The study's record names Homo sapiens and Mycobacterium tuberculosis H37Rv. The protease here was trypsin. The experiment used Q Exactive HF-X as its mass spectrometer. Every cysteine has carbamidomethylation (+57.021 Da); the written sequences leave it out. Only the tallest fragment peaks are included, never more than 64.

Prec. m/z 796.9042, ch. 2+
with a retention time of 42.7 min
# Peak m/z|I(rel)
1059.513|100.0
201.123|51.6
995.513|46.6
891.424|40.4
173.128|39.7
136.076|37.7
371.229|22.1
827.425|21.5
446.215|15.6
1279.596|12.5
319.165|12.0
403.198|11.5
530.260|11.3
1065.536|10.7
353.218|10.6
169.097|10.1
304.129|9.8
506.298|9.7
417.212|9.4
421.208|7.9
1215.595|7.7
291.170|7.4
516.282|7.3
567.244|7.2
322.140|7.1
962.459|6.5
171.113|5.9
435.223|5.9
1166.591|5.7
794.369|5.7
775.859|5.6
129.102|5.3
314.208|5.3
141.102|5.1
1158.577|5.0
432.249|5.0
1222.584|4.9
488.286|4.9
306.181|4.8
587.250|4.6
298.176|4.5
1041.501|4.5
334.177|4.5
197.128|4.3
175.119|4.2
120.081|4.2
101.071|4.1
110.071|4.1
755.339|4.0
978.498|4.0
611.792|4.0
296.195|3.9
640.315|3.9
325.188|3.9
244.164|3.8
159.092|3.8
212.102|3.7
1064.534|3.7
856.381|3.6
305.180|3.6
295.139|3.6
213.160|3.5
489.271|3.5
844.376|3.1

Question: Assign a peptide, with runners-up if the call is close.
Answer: TVIGYPAPNLM[+15.9949]DTGK
Chance of being right: 99%

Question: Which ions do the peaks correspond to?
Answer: y1-H2O+ 129.102, immonium Y 136.076, int PA-CO 141.102, int PA 169.097, int IG 171.113, a2+ 173.128, b2+ 201.123, int PN 212.102, int VI 213.160, b3-H2O+ 296.195, y3+ 305.180, b3+ 314.208, int PNL 325.188, int IGY 334.177, b4-H2O+ 353.218, b4+ 371.229, y8++ 446.215, b5-H2O+ 516.282, y10++ 530.260, y5+ 567.244, int PNLM[+15.9949]D 587.250, y11++ 611.792, int PAPNLM[+15.9949] 640.315, y7+ 794.369, y8-CH4SO+ 827.425, y8+ 891.424, y9+ 962.459, y10-CH4SO+ 995.513, y10-H2O+ 1041.501, y10+ 1059.513, y11-CH4SO+ 1158.577, y12-CH4SO+ 1215.595, y11+ 1222.584, y12+ 1279.596

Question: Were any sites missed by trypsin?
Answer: It has none.

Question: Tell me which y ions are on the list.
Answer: y3, y5, y7, y8, y9, y10, y11 and y12.

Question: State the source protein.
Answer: Transketolase (tkt, P9WG25, Mycobacterium tuberculosis), residues 267 to 281.